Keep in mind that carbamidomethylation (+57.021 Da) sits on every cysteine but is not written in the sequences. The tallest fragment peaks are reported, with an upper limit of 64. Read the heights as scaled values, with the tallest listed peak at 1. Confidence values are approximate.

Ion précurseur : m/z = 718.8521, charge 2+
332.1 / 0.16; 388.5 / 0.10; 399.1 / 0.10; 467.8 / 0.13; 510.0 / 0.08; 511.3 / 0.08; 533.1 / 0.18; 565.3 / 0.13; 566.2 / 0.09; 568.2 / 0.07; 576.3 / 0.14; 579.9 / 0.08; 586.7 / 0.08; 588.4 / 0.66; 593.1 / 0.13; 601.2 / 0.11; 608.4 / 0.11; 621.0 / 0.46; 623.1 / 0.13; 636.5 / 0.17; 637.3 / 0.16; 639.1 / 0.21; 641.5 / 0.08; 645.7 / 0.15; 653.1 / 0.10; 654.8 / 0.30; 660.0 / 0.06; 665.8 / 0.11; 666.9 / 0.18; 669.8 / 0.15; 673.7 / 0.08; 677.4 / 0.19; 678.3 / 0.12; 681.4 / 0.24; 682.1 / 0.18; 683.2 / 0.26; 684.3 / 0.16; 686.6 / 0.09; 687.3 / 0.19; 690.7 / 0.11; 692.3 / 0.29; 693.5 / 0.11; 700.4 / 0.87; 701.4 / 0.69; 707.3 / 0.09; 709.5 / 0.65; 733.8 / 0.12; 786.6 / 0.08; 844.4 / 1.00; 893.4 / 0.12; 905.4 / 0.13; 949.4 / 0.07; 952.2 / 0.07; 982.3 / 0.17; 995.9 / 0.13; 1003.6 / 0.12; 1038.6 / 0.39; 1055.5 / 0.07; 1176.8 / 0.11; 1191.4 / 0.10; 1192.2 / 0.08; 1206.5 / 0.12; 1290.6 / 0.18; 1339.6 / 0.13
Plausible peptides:
1. TCHGHPTLSEAVK, 99%
Modified residues: only the fixed ones | Molecular formula: C60H97N19O20S | Theoretical neutral mass: 1435.6878 Da | Mass error: +1.3 ppm | Explained intensity: 29% | Measured neutral mass: 1435.690 Da | Residues whose order the peaks leave open: T1-C2, G4-H5, P6-L8, S9-A11
Fragment matches: 399.1 (b3), 533.1 (y5), 565.3 (a5), 588.4 (y11 2+), 593.1 (b5), 709.5 (precursor-H2O 2+), 844.4 (y8), 1038.6 (y10), 1191.4 (b11), 1290.6 (b12)

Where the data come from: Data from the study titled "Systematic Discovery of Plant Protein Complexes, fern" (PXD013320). The analysed material came from Ceratopteris richardii. Experimental condition: run type: fraction series; material: frond extract; extract: native extract, size exclusion chromatography. The protease here was trypsin. Spectra from Orbitrap Fusion. Expect fragment mass errors of up to 0.5 m/z.